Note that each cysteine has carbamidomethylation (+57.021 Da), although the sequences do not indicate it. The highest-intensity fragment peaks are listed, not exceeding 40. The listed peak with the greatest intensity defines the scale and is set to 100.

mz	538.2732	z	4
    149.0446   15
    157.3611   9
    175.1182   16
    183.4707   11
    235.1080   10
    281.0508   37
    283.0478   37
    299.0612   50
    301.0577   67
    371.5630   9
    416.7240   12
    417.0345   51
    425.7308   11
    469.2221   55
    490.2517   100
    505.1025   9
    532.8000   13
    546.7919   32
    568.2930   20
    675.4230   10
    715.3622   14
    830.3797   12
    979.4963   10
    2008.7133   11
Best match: RLHDLSQELVEDFVYMR
Match confidence: 0.99
Mods: none
Chemical formula: C95H148N26O29S
Precursor error: +0.5 ppm
Explained intensity: 45%
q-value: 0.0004
Source protein: GOLD domain-containing protein (TRIADDRAFT_6732, B3S6D8)
Residues: 129-145
Annotated peaks: y1 at 175.12; y3 at 469.22; y4 at 568.29; y5 at 715.36; y6 at 830.38; b7^2+ at 425.73; b8 at 979.50; b8^2+ at 490.25; b9^2+ at 546.79; b7-H2O^2+ at 416.72

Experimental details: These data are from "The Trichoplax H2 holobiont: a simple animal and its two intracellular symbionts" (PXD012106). Taxonomy: Trichoplax sp. H2. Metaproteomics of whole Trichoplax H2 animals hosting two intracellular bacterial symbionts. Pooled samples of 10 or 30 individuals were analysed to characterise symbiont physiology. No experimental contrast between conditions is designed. Experimental condition: material: whole animals. Proteolysis was carried out with trypsin. MS instrument: Q Exactive | fragmentation: HCD.